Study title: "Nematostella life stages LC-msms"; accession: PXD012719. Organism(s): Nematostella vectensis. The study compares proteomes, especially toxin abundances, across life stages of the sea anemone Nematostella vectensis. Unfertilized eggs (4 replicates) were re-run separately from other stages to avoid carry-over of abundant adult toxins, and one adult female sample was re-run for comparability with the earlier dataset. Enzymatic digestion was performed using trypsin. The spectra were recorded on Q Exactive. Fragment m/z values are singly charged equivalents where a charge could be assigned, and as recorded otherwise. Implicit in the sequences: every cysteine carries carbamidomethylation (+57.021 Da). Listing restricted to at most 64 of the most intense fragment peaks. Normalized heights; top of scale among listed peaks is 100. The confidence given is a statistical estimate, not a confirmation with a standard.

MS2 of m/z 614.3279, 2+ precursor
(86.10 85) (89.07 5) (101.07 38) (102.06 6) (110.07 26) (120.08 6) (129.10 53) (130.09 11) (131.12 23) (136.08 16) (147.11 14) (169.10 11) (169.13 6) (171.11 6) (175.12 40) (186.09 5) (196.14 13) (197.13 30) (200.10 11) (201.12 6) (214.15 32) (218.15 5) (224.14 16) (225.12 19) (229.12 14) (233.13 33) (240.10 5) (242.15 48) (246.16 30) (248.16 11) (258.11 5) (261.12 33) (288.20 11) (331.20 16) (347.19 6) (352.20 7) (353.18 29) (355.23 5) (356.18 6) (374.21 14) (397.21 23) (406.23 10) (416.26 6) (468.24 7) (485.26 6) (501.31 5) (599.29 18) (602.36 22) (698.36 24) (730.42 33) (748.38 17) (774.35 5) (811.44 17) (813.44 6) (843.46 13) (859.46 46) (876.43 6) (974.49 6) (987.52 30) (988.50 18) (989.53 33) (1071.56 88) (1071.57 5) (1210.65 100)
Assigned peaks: 175.12 -> y1, 246.16 -> y2, 599.29 -> y5, 698.36 -> y6, 811.44 -> y7, 406.23 -> y7^2, 1071.56 -> y9, 730.42 -> b7, 129.10 -> a2, 374.21 -> int(PYI), 86.10 -> immonium L/I, 110.07 -> immonium H, 136.08 -> immonium Y
Sequence: GVPYIVTHDAR (confidence 0.99)
PTMs: none
Elemental formula: C55H86N16O16
Matched intensity: 35%
Bonds covered: 7 of 10
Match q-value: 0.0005
Protein match: 40S ribosomal protein S4 (NEMVEDRAFT_v1g173646, A7SRV8)
Protein positions: 135-145
Organism: Nematostella vectensis
Stretches of unproven order: G1-V2, P3-Y4, H8-D9